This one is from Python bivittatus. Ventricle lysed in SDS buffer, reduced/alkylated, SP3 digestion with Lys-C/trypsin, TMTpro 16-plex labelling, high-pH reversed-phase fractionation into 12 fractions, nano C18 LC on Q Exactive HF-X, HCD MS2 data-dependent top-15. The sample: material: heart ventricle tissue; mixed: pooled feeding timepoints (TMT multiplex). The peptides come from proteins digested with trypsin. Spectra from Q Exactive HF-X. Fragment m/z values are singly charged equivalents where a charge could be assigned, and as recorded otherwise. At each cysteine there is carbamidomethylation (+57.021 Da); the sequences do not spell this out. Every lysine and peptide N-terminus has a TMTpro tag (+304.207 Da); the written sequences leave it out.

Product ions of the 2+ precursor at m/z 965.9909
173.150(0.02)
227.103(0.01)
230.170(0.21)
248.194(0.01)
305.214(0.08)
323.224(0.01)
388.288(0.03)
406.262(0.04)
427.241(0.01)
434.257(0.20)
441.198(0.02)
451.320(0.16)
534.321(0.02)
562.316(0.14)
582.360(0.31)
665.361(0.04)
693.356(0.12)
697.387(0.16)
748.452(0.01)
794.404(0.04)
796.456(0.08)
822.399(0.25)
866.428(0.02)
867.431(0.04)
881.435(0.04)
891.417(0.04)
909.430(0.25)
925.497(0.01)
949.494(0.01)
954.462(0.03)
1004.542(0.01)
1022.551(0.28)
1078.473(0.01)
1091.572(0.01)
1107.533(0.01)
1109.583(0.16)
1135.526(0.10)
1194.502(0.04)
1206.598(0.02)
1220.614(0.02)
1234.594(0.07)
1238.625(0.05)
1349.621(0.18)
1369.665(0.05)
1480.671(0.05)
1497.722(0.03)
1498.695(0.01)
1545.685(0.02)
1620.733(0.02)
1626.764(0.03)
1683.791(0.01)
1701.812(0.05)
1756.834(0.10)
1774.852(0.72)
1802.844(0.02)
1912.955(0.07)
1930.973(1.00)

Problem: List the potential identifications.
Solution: EQMESPEVDMK
Confidence: 99%

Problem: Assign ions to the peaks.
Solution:
1930.973: precursor
582.360: y2
1022.551: y6
822.399: b4
909.430: b5
434.257: b1
1349.621: b9
451.320: y1
1109.583: y7
697.387: y3
562.316: b2
693.356: b3
1135.526: b7
796.456: y4
305.214: whole tag
1234.594: b8
1238.625: y8
1369.665: y9
1480.671: b10
794.404: a4
881.435: a5
665.361: a3
406.262: a1
891.417: b5-H2O
1497.722: y10
534.321: a2
1220.614: y8-H2O
441.198: internal PEVD
1206.598: a8
925.497: y5
1004.542: y6-H2O
227.103: internal PE
1107.533: a7
1091.572: y7-H2O

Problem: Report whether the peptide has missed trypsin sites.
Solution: There are none.

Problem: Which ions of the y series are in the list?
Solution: y1, y2, y3, y4, y5, y6, y7, y8, y9 and y10.

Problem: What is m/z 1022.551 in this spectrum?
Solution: What appears at m/z 1022.551 is y6, namely the last 6 residues (PEVDMK), charge 1+.

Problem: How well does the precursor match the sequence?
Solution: theoretical_mz=965.9909; error=0.0 ppm.